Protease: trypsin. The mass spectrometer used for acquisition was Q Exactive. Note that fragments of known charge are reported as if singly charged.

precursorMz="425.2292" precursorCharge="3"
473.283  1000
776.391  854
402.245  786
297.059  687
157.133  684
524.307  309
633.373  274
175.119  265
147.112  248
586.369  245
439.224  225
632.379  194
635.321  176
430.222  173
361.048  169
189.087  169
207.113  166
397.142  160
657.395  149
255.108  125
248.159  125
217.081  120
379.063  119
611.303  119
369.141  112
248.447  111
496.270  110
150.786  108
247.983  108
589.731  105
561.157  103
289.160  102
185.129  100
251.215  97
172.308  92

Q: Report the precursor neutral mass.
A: 1272.666 Da; that is (m/z − 1.00728) times 3.

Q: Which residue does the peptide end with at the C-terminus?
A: Arginine, symbol R.

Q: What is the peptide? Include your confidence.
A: ALESDTALALNR
Probability correct: 99%

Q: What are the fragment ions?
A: y1 +R at 175.119, y2 +N at 289.160, y3 +L at 402.245, y4 +A at 473.283, y5 +L at 586.369, y6 +A at 657.395, b2 +AL at 185.129, a2 at 157.133

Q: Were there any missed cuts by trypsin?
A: The peptide contains none.